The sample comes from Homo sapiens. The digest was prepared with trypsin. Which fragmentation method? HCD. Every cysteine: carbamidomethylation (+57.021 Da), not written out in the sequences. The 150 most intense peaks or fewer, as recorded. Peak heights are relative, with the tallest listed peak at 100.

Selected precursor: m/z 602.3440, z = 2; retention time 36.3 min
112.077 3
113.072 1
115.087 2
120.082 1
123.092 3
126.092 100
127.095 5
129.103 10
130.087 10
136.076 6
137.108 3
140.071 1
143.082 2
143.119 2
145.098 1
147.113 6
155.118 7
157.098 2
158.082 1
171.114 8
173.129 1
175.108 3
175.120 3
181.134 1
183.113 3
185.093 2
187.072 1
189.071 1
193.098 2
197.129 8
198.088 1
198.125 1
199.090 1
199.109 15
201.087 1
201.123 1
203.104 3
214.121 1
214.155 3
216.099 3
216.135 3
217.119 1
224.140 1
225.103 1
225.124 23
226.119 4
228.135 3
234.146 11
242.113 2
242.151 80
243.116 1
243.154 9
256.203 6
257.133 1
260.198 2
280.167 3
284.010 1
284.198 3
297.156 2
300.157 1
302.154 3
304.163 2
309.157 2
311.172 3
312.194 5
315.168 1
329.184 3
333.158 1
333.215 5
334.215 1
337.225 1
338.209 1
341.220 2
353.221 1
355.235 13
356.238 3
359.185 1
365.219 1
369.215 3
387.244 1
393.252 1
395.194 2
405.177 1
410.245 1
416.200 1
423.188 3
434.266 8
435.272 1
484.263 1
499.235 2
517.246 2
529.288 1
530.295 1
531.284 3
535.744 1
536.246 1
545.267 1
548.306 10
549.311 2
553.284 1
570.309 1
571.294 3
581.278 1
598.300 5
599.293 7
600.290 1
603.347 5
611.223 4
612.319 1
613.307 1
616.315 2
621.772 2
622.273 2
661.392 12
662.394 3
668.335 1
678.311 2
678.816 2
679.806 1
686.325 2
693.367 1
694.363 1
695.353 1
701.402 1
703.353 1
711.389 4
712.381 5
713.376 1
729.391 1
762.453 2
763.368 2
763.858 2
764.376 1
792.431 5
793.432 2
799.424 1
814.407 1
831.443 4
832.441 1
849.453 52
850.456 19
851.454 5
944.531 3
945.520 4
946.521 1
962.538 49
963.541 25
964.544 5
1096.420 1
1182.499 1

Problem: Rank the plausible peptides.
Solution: (ac)-AKLGMLNTVSK
Assignment confidence: high, 95%

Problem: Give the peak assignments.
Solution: 129.10 y1-H2O+; 130.09 y1-NH3+; 143.12 internal LG-CO; 147.11 y1+; 171.11 internal LG; 173.13 internal TV-CO; 183.11 internal TV-H2O; 189.07 internal GM; 198.09 internal NT-H2O; 201.12 internal TV; 214.16 a2+; 216.10 internal NT; 216.14 y2-H2O+; 217.12 y2-NH3+; 224.14 b2-H2O+; 225.12 b2-NH3+; 228.14 internal LN; 234.15 y2+; 242.15 b2+; 243.15 b2+ isotope; 297.16 internal NTV-H2O; 302.15 internal LGM; 311.17 internal LNT-H2O; 315.17 internal NTV; 329.18 internal LNT; 333.22 y3+; 337.23 b3-H2O+; 338.21 b3-NH3+; 355.24 b3+; 356.24 b3+ isotope; 416.20 internal GMLN; 434.27 y4+; 435.27 y4+ isotope; 529.29 b10++; 531.28 y5-NH3+; 548.31 y5+; 549.31 y5+ isotope; 661.39 y6+; 662.39 y6+ isotope; 792.43 y7+; 793.43 y7+ isotope; 831.44 y8-H2O+; 832.44 y8-H2O+ isotope; 849.45 y8+; 850.46 y8+ isotope; 851.45 y8+ 2nd isotope; 944.53 y9-H2O+; 945.52 y9-NH3+; 946.52 y9-NH3+ isotope; 962.54 y9+; 963.54 y9+ isotope; 964.54 y9+ 2nd isotope

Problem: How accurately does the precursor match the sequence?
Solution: Calculated m/z 602.3419 implies an error of +3.4 ppm.

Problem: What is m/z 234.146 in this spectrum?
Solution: m/z 234.146 is y2+: the last 2 residues (SK), charge 1+.

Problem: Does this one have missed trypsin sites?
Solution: missed=1; after K2.

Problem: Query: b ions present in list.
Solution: b2, b3 and b10.